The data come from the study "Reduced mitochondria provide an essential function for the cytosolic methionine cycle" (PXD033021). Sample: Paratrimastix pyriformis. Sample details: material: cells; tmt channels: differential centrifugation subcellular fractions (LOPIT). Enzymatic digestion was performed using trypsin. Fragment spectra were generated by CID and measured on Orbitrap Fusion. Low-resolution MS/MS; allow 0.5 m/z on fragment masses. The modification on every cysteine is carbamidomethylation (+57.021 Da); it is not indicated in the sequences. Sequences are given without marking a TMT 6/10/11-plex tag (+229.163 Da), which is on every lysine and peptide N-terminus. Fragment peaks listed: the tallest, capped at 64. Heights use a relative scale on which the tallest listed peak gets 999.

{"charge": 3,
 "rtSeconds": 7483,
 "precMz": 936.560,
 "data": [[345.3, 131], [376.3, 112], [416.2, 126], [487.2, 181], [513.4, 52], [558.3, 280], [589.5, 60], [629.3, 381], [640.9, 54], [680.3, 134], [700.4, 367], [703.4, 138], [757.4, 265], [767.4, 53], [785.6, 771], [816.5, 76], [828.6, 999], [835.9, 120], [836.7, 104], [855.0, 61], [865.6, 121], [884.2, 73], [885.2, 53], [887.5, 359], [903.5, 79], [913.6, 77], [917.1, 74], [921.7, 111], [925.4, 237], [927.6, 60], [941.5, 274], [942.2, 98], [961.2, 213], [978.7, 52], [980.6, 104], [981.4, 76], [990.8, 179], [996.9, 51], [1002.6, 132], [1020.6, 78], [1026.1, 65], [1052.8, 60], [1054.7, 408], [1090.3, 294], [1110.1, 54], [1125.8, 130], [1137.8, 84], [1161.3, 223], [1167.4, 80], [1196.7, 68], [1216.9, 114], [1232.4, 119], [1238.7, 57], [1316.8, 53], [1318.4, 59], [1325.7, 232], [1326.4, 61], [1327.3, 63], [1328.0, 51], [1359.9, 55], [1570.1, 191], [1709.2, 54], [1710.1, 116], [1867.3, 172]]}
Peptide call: DAAAAAGAIPVTPIKDAINNVK - 99%
Chemical formula: C117[13C]12H218N29[15N]3O36
Monoisotopic mass: 2806.6525 Da
Cleavages seen: 19 of 21
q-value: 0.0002
Measured neutral mass: 2806.658 Da
Stretches of unproven order: P10-V11, P13-I14
Identified fragments:
345.3: b1
376.3: y1
416.2: b2
487.2: b3
558.3: b4
589.5: y3
629.3: b5
680.3: y8²⁺
700.4: b6
703.4: y4
757.4: b7
785.6: y10²⁺
816.5: y5
828.6: b8
835.9: y11²⁺
887.5: y6
903.5: b15²⁺
913.6: a9
941.5: b9
961.2: b16²⁺
990.8: y14²⁺
1002.6: y7
1020.6: b10-H2O
1026.1: y15²⁺
1054.7: y16²⁺
1090.3: y17²⁺
1110.1: b19²⁺
1125.8: y18²⁺
1137.8: b11
1161.3: y19²⁺
1167.4: b20²⁺
1196.7: y20²⁺
1216.9: b21²⁺
1232.4: y21²⁺
1238.7: b12
1359.9: y8
1570.1: y10